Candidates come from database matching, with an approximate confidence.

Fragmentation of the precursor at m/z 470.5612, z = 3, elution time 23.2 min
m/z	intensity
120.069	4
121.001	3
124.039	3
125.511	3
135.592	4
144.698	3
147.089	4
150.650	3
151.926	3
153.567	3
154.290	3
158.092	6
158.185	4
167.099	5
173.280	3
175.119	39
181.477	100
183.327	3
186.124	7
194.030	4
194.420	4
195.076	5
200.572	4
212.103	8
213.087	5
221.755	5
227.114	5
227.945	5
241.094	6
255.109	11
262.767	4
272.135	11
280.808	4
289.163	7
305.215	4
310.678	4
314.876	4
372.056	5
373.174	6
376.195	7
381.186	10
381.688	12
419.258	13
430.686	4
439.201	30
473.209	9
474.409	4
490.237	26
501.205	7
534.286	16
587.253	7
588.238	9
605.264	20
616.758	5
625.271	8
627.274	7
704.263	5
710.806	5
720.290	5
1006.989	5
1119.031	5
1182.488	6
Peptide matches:
* [TMTpro]-NDDRDNSNR | almost certain, 99%
Mods: a TMTpro tag on the N-terminus
Chemical formula: C47[13C]7H89N19[15N]2O23
Order not fixed by the main ion series: none
Peaks accounted for:
| m/z | ion |
|---|---|
| 158.092 | y1-NH3+ |
| 175.119 | y1+ |
| 272.135 | y2-NH3+ |
| 289.163 | y2+ |
| 305.215 | tag ion |
| 376.195 | y3+ |
| 381.186 | y6++ |
| 419.258 | b1+ |
| 473.209 | y4-NH3+ |
| 490.237 | y4+ |
| 501.205 | internal DRDN |
| 534.286 | b2+ |
| 587.253 | y5-H2O+ |
| 588.238 | y5-NH3+ |
| 605.264 | y5+ |

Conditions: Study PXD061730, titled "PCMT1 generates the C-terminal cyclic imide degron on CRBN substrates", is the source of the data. Species listed for the study: Homo sapiens and Mus musculus. Peptides were produced with trypsin as the protease. Mass spectrometer Orbitrap Eclipse, fragmentation HCD.